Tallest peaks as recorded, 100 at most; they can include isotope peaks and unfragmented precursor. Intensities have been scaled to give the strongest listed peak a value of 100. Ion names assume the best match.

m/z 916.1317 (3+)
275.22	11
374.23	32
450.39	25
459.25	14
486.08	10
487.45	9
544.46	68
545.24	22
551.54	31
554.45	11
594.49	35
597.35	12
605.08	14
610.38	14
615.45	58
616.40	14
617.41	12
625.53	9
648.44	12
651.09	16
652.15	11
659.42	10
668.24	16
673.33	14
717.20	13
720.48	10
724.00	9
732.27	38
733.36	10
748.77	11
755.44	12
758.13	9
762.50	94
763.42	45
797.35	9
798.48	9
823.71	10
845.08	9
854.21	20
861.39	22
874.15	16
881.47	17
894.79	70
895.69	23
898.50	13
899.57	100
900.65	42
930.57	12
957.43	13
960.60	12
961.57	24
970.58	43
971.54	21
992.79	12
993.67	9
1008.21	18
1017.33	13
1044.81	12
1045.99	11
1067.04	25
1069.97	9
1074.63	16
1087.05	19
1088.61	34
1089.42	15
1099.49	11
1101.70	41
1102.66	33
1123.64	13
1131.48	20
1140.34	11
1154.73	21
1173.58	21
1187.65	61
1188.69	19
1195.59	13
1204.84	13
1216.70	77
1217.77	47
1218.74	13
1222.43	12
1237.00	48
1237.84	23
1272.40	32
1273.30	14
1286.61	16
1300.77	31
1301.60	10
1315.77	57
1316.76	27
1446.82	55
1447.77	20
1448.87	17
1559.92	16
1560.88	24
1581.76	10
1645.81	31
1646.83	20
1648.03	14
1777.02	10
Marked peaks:
275.22 → y3
374.23 → y4
450.39 → y9++
486.08 → y10++
487.45 → y5
544.46 → y6
551.54 → y11++
594.49 → b11++
615.45 → y7
616.40 → y7 iso1
651.09 → b12++
724.00 → y14++
732.27 → b6
733.36 → b6 iso1
762.50 → y8
763.42 → y8 iso1
823.71 → b15++
861.39 → b7
899.57 → y9
900.65 → y9 iso1
960.60 → b8
970.58 → y10
971.54 → y10 iso1
1008.21 → y20++
1088.61 → b10
1089.42 → b10 iso1
1101.70 → y11
1102.66 → y11 iso1
1187.65 → b11
1188.69 → b11 iso1
1216.70 → y12
1217.77 → y12 iso1
1222.43 → y24++
1237.00 → b23++
1272.40 → b24++
1300.77 → b12 or b25++
1315.77 → y13
1316.76 → y13 iso1
1446.82 → y14
1447.77 → y14 iso1
1559.92 → y15
1645.81 → b15
1646.83 → b15 iso1
1777.02 → b16
Putative peptide: M[+15.9949]REIADEVGAVLMVDMAHFAGLVAGK 99%
PTMs: oxidation on M1; Molecular formula: C119H196N32O36S3; Precursor error: +2.9 ppm; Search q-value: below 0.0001; Source protein: Serine hydroxymethyltransferase (glyA, U1FBK2); Protein's organism: Cutibacterium granulosum; Order not shown by the fragments: M1-R2, E3-D6, G9-A10, G25-K26

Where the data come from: The sample was prepared from Cutibacterium granulosum DSM 20700. Protease: trypsin. Spectra from Orbitrap Fusion Lumos, fragmentation method CID. Low-resolution MS/MS; allow 0.5 m/z on fragment masses.